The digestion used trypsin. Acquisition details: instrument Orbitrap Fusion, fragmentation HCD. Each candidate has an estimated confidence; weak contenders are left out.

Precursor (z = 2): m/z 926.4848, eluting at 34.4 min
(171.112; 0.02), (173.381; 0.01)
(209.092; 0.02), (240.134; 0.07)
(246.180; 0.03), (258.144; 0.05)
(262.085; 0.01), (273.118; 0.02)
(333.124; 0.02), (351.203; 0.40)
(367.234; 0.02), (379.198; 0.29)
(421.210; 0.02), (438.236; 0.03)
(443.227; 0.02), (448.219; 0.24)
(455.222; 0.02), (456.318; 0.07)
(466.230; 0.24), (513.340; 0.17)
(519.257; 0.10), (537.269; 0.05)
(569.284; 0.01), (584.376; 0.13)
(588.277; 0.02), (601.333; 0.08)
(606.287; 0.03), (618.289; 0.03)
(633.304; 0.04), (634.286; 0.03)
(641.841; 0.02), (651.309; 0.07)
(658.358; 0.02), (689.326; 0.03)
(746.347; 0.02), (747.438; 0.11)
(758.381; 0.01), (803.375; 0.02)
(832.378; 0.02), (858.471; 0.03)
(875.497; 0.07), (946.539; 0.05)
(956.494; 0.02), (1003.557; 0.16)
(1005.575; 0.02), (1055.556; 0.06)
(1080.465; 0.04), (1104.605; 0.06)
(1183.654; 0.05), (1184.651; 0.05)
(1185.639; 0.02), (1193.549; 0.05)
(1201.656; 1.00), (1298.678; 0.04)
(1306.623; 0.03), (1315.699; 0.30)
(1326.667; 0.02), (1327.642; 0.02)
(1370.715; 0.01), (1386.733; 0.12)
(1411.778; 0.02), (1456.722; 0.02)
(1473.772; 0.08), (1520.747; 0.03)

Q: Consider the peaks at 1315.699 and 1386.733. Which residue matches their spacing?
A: The spacing of 71.034 matches alanine (A), whose residue mass is 71.037.

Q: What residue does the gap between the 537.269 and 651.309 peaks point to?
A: A gap of 114.040 fits asparagine (N), residue mass 114.043.

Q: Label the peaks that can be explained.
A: [(246.18, "y2 +VK"), (456.32, "y4 +PI"), (513.34, "y5 +G"), (584.38, "y6 +A"), (747.44, "y7 +Y"), (875.50, "y8 +Q"), (946.54, "y9 +A"), (1003.56, "y10 +G"), (1104.61, "y11 +T"), (1201.66, "y12 +P"), (601.33, "y12²⁺"), (1315.70, "y13 +N"), (658.36, "y13²⁺"), (1386.73, "y14 +A"), (1473.77, "y15 +S"), (209.09, "b2 +(-17.03)-QP"), (379.20, "b4 +GL"), (466.23, "b5 +S"), (537.27, "b6 +A"), (651.31, "b7 +N"), (858.47, "y8-NH3"), (1183.65, "y12-H2O"), (1298.68, "y13-NH3"), (448.22, "b5-H2O"), (519.26, "b6-H2O"), (633.30, "b7-H2O"), (634.29, "b7-NH3"), (832.38, "b9-NH3"), (351.20, "a4"), (438.24, "a5"), (171.11, "internal GL"), (240.13, "internal GLS-H2O"), (258.14, "internal GLS"), (273.12, "internal SAN"), (367.23, "internal GPIV"), (455.22, "internal PTGAQ"), (618.29, "internal PTGAQY"), (1184.65, "y12-H2O M+1")]

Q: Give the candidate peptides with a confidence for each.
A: (-17.03)-QPGLSANPTGAQYAGPIVK
Est. probability: 99%
Could also be: n/a

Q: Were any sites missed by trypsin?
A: It has none.

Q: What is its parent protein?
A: Penicillin-binding protein A (pbpA, A0A0D8FUB7), residues 461 to 479.